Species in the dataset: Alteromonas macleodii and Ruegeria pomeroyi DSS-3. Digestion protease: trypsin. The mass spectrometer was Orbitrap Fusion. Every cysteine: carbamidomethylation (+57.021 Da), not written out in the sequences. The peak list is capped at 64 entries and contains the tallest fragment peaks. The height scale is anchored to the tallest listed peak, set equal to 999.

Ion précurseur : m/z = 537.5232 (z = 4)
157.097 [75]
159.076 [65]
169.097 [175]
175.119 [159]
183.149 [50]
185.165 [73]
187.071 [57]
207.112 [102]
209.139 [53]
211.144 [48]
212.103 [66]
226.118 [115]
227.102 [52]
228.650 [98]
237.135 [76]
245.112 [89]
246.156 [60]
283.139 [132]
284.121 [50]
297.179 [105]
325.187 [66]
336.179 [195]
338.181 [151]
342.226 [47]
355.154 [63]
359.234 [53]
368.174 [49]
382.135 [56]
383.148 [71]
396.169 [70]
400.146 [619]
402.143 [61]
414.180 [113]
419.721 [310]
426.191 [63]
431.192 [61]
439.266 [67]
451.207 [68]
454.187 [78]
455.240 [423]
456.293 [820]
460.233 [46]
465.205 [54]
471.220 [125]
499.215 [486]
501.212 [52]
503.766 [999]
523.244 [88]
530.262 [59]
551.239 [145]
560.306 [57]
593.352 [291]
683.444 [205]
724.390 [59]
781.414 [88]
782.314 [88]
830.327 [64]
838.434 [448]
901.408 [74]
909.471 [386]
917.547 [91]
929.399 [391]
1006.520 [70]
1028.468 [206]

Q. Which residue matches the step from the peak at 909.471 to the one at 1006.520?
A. The difference is 97.049, which corresponds to proline (P), residue mass 97.053.

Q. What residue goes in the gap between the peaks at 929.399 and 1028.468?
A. Here the gap is 99.069, a match for valine (V) with its residue mass of 99.068.

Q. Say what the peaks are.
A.
y10++ 503.766
y4 456.293
b3 400.146
b4 499.215
y8 838.434
y9++ 455.240
b8 929.399
y9 909.471
y8++ 419.721
y5 593.352
b9 1028.468
y10+++ 336.179
int PA 169.097
y1 175.119
int PAGGMH 551.239
int PAGG 283.139
a4 471.220
int PAG 226.118
int PAGGM 414.180
y5++ 297.179
y4++ 228.650
y7 781.414
int HV 237.135
a8 901.408
int GGMH 383.148
y10 1006.520
y4-NH3 439.266
int EG-CO 159.076
int PEGF 431.192
y2 246.156
y6 724.390
int PEGFV 530.262
y11++ 560.306
int EG 187.071
b3-H2O 382.135
b8++ 465.205
int HV-CO 209.139
int PE 227.102
int IP-CO 183.149
int MHV 368.174
int IP 211.144

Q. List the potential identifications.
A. MMHVPEGFVIPAGGMHPLAR, near certain, 99%

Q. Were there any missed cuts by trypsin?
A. None.